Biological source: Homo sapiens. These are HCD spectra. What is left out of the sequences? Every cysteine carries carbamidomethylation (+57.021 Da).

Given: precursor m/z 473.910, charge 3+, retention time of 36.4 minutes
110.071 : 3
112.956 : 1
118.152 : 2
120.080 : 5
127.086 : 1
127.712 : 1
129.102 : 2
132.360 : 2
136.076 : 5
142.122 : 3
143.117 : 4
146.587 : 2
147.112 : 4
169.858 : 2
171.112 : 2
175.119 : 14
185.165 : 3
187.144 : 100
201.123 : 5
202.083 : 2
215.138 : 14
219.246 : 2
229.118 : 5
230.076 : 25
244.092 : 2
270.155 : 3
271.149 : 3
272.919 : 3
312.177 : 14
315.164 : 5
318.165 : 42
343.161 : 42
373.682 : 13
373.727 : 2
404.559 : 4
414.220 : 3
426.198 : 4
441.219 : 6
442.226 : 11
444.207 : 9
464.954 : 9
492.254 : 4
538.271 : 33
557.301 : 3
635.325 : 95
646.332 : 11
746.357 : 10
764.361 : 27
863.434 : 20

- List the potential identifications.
  TINDLVEPPEHR
Match confidence: confident

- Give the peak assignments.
  187.144 a2; 635.325 y5; 343.161 int(IND); 318.165 y5++; 538.271 y4; 764.361 y6; 230.076 int(ND); 863.434 y7; 175.119 y1; 312.177 y2; 215.138 b2; 373.682 y6-H2O++; 442.226 int(NDLV); 746.357 y6-H2O; 444.207 b4; 441.219 y3; 201.123 int(DL-CO); 229.118 int(DL); 426.198 b4-H2O; 110.071 immonium H; 202.083 int(ND-CO)

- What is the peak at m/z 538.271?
  m/z 538.271 corresponds to y4, i.e. the last 4 residues (PEHR), charge 1+.

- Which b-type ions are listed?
  b2 and b4.